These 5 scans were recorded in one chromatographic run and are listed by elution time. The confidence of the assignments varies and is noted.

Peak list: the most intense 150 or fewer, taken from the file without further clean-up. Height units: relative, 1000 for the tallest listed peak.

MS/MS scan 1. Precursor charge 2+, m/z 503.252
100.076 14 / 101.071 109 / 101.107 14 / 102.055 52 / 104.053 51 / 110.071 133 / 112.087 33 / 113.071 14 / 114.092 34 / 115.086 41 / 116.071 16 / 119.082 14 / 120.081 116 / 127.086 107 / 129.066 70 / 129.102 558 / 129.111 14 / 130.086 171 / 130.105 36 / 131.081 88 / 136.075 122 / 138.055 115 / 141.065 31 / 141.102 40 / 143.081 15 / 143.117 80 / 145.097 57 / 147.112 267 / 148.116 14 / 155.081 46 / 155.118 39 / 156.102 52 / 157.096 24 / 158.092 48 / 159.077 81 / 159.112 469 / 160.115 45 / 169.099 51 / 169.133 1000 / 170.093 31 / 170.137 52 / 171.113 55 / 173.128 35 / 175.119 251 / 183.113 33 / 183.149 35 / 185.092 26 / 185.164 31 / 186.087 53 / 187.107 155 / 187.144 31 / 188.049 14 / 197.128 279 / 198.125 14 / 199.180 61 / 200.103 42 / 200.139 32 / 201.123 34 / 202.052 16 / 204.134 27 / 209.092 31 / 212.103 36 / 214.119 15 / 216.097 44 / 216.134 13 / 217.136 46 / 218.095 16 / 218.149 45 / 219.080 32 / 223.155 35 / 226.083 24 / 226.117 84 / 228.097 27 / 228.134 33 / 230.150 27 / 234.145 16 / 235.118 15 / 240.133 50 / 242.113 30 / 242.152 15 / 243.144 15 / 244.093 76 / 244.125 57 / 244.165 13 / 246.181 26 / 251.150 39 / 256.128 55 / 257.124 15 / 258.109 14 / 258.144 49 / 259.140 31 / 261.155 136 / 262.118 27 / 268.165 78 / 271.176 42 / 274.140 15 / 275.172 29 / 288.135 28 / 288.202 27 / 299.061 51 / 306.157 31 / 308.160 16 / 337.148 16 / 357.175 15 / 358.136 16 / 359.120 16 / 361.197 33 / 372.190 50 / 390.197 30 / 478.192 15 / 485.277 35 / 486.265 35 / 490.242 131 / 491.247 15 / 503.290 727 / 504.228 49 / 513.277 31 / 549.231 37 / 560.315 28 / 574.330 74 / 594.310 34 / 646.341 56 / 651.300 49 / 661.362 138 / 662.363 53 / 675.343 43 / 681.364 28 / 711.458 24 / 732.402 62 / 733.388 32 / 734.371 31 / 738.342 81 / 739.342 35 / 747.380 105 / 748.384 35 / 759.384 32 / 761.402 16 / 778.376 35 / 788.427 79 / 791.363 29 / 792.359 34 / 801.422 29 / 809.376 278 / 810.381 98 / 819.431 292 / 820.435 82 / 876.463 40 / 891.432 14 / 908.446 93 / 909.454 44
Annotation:
y1	147.11
y2	261.16
y3	390.20
y6	738.34
y7	809.38
y8	908.45
b2	197.13
b3	268.17
y1-H2O	129.10
y1-NH3	130.09
y2-H2O	243.14
y2-NH3	244.13
y3-H2O	372.19
y7-H2O	791.36
a2	169.13
int VAS-H2O	240.13
int VAS	258.14
int NEN	358.14
int SFNE	478.19
imm. K	101.11
imm. E	102.06
imm. F	120.08
y1-H2O M+1	130.11
y1 M+1	148.12
a2 M+1	170.14
y6 M+1	739.34
y7 M+1	810.38
y8 M+1	909.45
Best match: PVASFNENK (0.99)
Modifications: none
Calculated monoisotopic mass: 1004.4927 Da
Explained intensity: 36%
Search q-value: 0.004
Source protein: J domain-containing protein (PCOR1329_LOCUS24610, A0ABN9RZN1)
Specificity: one end was not made by the enzyme
Residues the ladder does not order: S4-N6

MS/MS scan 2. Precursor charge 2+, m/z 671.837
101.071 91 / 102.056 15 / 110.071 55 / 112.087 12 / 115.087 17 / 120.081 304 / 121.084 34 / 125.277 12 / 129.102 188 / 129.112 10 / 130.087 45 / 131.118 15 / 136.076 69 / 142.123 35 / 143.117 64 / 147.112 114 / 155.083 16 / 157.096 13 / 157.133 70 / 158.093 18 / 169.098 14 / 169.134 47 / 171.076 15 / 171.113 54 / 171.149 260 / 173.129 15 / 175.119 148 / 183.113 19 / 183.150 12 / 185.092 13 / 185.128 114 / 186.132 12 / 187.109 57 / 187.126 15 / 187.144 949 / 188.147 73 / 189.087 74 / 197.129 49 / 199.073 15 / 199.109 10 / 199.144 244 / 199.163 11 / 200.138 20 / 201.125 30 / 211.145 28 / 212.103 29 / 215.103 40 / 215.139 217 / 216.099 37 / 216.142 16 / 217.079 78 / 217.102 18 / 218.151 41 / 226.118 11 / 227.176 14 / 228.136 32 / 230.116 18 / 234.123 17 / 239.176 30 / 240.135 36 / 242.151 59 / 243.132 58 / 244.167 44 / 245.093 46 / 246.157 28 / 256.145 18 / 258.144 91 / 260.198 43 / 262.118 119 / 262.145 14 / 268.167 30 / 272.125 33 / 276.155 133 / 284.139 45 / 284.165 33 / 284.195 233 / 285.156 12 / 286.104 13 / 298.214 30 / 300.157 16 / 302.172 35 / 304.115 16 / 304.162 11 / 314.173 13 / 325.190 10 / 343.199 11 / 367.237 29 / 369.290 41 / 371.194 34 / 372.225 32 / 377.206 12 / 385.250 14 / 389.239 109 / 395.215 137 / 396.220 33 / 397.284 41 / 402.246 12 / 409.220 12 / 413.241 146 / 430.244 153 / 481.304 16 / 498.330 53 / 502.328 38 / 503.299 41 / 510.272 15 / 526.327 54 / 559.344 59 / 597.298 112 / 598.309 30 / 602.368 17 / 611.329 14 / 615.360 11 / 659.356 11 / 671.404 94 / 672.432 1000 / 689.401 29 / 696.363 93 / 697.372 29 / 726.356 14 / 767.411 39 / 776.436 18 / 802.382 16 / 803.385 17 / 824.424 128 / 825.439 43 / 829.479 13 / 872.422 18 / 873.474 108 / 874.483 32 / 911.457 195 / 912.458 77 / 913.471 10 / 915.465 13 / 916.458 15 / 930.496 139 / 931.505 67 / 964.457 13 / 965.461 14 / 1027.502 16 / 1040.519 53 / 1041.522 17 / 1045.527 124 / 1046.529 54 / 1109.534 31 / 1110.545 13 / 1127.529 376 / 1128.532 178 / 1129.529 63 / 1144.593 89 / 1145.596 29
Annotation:
y1	175.12
y3	409.22
y4	510.27
y5	597.30
y6	696.36
y7	767.41
y8	824.42
y9	911.46
y11	1127.53
b2	215.14
b3	302.17
y1-NH3	158.09
b2-H2O	197.13
a2	187.14
int SGA	216.10
int GAV	228.14
int AVS-H2O	240.14
int AVS	258.14
int SES-H2O	286.10
int SES	304.12
imm. E	102.06
imm. R-NH3	112.09
imm. F	120.08
imm. R	129.11
imm. F M+1	121.08
a2 M+1	188.15
b2 M+1	216.14
y6 M+1	697.37
y9 M+1	912.46
y11 M+1	1128.53
y11 M+2	1129.53
Best match: TISESGAVSTFSR isolated at M+1 (0.99)
Modifications: none
Calculated monoisotopic mass: 1340.6572 Da
Explained intensity: 35%
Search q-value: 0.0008
Source protein: Peptidase M16 C-terminal domain-containing protein (PCOR1329_LOCUS49299, A0ABN9UKN8)
Residues the ladder does not order: T1-I2, F11-S12

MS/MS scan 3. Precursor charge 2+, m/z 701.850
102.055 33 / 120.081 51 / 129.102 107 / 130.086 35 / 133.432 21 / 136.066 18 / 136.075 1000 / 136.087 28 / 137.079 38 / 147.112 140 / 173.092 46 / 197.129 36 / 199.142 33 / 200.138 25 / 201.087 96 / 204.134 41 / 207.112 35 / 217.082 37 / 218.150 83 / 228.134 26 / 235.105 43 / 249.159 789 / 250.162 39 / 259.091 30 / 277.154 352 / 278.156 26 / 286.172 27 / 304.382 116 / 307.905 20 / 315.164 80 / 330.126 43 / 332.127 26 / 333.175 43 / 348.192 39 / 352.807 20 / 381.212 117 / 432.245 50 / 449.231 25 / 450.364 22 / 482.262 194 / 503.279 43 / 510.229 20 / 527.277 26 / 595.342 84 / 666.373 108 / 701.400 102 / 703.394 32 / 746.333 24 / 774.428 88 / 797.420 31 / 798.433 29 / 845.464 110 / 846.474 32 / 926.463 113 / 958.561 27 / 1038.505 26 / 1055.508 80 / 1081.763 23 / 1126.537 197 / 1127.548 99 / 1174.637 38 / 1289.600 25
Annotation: no ion series assigned
Best match: no confident match

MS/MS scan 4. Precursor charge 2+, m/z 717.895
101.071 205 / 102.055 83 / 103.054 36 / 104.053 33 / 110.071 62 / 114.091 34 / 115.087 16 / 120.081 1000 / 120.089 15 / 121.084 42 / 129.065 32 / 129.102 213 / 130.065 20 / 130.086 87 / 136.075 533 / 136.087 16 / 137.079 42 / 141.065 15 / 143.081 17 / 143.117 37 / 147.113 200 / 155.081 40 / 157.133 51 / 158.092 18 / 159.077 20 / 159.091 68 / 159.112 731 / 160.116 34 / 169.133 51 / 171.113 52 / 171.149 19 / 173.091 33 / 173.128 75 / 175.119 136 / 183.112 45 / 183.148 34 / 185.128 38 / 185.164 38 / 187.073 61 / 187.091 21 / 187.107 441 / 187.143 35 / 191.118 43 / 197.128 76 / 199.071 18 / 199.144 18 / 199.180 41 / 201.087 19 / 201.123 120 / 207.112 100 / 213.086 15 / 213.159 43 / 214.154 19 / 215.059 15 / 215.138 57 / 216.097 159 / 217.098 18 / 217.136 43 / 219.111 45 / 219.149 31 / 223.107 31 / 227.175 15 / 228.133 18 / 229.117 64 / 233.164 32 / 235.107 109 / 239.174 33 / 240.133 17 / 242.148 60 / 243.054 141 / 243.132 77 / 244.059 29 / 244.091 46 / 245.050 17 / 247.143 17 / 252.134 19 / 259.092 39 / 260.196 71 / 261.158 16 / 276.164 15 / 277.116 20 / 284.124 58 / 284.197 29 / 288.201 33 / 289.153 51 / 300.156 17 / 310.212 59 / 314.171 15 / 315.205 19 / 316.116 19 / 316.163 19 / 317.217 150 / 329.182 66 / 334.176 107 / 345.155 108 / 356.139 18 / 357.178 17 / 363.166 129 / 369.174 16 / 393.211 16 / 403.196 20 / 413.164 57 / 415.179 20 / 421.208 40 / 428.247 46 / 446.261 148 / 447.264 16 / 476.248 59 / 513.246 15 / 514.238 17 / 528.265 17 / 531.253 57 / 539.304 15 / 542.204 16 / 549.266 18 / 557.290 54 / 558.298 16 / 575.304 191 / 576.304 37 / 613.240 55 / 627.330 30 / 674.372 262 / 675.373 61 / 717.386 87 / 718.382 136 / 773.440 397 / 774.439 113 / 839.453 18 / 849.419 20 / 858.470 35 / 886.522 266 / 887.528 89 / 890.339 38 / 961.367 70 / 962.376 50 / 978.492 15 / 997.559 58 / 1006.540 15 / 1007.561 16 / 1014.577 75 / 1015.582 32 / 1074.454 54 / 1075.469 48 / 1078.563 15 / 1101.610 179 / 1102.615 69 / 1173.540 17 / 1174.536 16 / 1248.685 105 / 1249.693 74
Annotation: no ion series assigned
Best match: not identified

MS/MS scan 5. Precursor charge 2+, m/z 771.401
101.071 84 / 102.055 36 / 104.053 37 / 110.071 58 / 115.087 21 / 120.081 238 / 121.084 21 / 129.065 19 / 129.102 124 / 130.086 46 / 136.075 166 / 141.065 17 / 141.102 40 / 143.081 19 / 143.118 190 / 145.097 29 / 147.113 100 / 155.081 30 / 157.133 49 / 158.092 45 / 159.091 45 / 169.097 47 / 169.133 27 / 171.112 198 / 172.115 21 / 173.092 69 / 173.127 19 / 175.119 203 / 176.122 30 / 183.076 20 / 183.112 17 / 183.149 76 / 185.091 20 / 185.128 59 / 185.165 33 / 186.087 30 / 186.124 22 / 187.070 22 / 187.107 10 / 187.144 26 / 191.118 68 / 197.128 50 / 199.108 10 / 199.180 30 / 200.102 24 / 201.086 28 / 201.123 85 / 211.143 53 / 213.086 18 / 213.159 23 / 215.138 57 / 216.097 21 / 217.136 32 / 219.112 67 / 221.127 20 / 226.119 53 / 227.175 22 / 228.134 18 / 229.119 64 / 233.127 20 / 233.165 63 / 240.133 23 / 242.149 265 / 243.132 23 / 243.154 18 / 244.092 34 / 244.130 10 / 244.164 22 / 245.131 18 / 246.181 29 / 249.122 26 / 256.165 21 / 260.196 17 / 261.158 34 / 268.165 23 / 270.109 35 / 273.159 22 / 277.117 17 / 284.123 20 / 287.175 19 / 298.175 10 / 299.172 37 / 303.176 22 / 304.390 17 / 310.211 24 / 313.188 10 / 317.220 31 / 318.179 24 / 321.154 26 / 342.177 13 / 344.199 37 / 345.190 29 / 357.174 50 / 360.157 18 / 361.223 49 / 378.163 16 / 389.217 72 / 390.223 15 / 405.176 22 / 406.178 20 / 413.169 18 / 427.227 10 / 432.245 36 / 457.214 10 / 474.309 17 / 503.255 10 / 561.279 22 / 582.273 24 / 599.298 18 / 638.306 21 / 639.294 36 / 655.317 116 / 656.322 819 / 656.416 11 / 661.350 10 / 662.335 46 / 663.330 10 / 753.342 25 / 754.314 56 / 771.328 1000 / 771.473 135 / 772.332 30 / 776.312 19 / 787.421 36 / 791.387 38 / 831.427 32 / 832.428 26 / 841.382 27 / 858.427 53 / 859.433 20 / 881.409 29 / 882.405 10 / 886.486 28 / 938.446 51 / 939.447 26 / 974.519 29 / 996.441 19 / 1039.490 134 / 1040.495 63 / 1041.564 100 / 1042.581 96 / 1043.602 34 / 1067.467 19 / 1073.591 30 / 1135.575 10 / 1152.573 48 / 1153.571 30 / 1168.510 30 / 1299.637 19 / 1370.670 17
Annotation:
y1	147.11
y2	246.18
y3	317.22
y4	432.25
y5	561.28
y6	662.34
y7	791.39
y8	938.45
y9	1039.49
y10	1152.57
y11	1299.64
y12	1370.67
b2	171.11
b3	242.15
b4	389.22
y1-H2O	129.10
y1-NH3	130.09
a2	143.12
a4	361.22
int TFE-H2O	360.16
int TFE	378.16
imm. E	102.06
imm. F	120.08
imm. F M+1	121.08
b2 M+1	172.12
b3 M+1	243.15
b4 M+1	390.22
y8 M+1	939.45
y9 M+1	1040.50
y10 M+1	1153.57
Best match: GIAFITFETEDAVK isolated at M+1 (0.90)
Modifications: none
Calculated monoisotopic mass: 1539.7821 Da
Explained intensity: 25%
Residues the ladder does not order: G1-I2

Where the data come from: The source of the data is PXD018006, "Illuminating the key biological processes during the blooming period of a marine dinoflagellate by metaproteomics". Organism(s): Prorocentrum donghaiense. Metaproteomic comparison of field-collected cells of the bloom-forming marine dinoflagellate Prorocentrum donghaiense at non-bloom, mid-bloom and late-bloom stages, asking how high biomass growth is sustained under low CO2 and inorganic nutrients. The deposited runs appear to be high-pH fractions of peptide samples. Recorded for this sample: material: cells (field phytoplankton); setting: coastal sea, dinoflagellate bloom area; extract: tryptic peptides, high-pH reversed-phase fraction. Proteins were cut into peptides with trypsin. Instrument = Q Exactive HF; fragmentation = HCD.